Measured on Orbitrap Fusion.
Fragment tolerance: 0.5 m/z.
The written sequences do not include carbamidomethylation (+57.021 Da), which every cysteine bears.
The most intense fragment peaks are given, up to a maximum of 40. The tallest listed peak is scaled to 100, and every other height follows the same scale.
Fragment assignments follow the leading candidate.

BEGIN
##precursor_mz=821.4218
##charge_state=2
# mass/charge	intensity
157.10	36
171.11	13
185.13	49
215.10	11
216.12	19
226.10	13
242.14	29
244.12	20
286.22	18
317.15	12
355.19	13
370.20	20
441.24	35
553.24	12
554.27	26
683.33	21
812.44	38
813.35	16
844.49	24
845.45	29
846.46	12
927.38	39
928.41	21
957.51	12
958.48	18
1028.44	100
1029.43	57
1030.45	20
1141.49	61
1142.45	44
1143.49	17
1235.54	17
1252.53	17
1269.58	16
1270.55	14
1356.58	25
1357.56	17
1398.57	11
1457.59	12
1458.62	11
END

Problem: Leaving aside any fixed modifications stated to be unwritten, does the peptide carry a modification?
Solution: Yes, the peptide has a heavy SILAC label on R15.

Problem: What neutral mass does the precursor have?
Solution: From (m/z − 1.00728) × 2 we get 1640.829 Da.

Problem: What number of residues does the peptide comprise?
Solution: Its length is 15 residues.

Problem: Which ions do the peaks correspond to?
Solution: a2 = 157.10 | y1 or b2 = 185.13 | y2 = 242.14 | b3 = 286.22 | b4-H2O = 355.19 | y3 = 370.20 | y4 = 441.24 | y5 = 554.27 | y6 = 683.33 | y8 = 927.38 | y8 M+1 = 928.41 | y9 = 1028.44 | y9 M+1 = 1029.43 | y10 = 1141.49 | y10 M+1 = 1142.45 | y11-NH3 = 1252.53 | y11 = 1269.58 | y11 M+1 = 1270.55 | y12 = 1356.58 | y12 M+1 = 1357.56 | y13 or b14 = 1457.59

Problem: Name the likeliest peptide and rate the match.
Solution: ALTSQLTDEELAQGR(+10) (0.99)

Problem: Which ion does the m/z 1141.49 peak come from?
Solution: At m/z 1141.49 the ion is y10, which denotes the last 10 residues (LTDEELAQGR), charge 1+.